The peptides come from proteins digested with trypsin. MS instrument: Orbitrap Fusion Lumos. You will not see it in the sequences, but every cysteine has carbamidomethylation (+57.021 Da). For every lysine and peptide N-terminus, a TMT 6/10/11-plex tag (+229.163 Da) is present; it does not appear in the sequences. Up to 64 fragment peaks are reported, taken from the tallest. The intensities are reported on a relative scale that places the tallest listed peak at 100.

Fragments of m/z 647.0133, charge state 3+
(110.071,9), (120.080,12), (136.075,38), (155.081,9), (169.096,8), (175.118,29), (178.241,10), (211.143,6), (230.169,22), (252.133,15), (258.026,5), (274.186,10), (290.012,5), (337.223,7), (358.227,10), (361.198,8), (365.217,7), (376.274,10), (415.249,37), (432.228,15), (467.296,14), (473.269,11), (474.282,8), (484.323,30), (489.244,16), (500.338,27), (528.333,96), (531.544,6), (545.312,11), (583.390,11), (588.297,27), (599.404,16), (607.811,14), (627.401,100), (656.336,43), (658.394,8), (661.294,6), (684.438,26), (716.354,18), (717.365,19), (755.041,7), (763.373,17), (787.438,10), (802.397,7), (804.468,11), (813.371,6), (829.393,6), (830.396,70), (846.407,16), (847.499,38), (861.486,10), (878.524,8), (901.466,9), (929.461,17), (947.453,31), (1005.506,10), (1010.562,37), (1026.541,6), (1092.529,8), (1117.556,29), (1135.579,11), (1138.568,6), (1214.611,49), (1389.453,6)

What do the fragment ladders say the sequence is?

Charge 3+ and m/z 647.0133 put the neutral mass of the precursor at 1938.018 Da.

y-ion ladder, read starting at the C-terminus, from H2O plus a proton (19.018):
y1 175.118: +156.100 = R
y2 274.186: +99.068 = V
y4 484.323: +210.137 = maybe L/I + P; order not shown
y5 583.390: +99.067 = V
y6 684.438: +101.048 = T
y7 847.499: +163.061 = Y
y8 1010.562: +163.063 = Y
How far from the last y ion to MH+? 928.46 = a gap that this step does not resolve

b series (read from the N-terminus; start 1.007, a proton):
b2 473.269: +472.262 = maybe D + Q, or E + N, or G + W, after taking off the terminal +229.16; order not shown
b3 588.297: +115.028 = D
b4 716.354: +128.057 = Q
b5 830.396: +114.042 = N
b6 929.461: +99.065 = V
b7 1092.529: +163.068 = Y

Result: (472.262 Da)DQNVYYTV(210.137 Da)VR, incomplete where a mass is shown.

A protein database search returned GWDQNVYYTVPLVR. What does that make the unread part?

- (+229.16)-GW: calculated 472.264, observed 472.262
- PL: calculated 210.137, observed 210.137
The whole peptide comes to 1938.020 Da, against 1938.018 measured.

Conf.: 99%
Fragment ions:
175.118	y1
274.186	y2
484.323	y4
583.390	y5
684.438	y6
847.499	y7
1010.562	y8
473.269	b2
588.297	b3
716.354	b4
830.396	b5
929.461	b6
1092.529	b7
467.296	y4-NH3
415.249	y7-H2O²⁺
813.371	b5-NH3
802.397	a5
901.466	a6
136.075	Y immonium
230.169	tag ion